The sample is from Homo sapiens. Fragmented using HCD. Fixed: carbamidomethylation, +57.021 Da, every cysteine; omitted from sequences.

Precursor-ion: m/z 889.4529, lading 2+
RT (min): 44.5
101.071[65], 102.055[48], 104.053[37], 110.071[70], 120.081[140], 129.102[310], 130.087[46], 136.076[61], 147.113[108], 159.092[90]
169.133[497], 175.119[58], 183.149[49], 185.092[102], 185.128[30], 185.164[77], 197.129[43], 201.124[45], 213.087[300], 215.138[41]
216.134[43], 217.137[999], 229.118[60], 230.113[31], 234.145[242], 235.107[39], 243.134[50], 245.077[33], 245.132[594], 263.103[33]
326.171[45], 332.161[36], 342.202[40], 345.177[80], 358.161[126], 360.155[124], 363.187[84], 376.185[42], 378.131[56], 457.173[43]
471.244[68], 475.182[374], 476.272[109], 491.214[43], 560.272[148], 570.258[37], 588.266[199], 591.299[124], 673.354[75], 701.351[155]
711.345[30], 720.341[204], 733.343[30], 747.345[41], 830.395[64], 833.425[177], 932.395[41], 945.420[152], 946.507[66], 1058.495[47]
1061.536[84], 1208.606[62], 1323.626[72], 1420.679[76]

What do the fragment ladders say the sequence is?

Converting the precursor at m/z 889.4529 (2+) to neutral mass gives 1776.891 Da.

y-ion ladder, read starting at the C-terminus, from H2O plus a proton (19.018):
y1 147.113: +128.095 = K
y2 234.145: +87.032 = S
y3 363.187: +129.042 = E
y4 476.272: +113.085 = L/I
y5 591.299: +115.027 = D
y6 720.341: +129.042 = E
y7 833.425: +113.084 = L/I
y8 946.507: +113.082 = L/I
y9 1061.536: +115.029 = D
y10 1208.606: +147.070 = F
y11 1323.626: +115.020 = D
y12 1420.679: +97.053 = P
End of the y ladder to MH+: 357.22 = a stretch that the mass alone does not identify

Putting the steps together: {357.22}PDFDLLEDLESK. This is not a full sequence. L is written for L/I.

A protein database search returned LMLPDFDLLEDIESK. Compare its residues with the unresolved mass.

357.22: LML, 357.209 by calculation
Whole peptide: calculated 1776.886 Da, measured 1776.891.

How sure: 99%
Identified fragments: 217.137: a2 | 245.132: b2 | 475.182: PDFD internal | 129.102: y1-H2O | 213.087: PD internal | 234.145: y2 | 720.341: y6 | 588.266: PDFDL internal | 833.425: y7 | 701.351: PDFDLL internal | 120.081: imm(F) | 358.161: LED internal | 591.299: y5 | 360.155: PDF internal | 476.272: y4 | 147.113: y1 | 185.092: PD-CO internal | 1061.536: y9 | 363.187: y3 | 345.177: y3-H2O | 1420.679: y12 | 1323.626: y11 | 471.244: DLLE internal | 946.507: y8 | 1208.606: y10 | 229.118: DL internal | 378.131: DFD internal | 243.134: LE internal | 102.055: imm(E) | 130.087: y1-NH3 | 326.171: LPD internal | 201.124: DL-CO internal | 491.214: DFDL internal | 216.134: y2-H2O | 376.185: FDL internal | 215.138: LE-CO internal | 342.202: DLL internal | 235.107: DF-CO internal | 104.053: imm(M) | 245.077: ED internal | 263.103: DF internal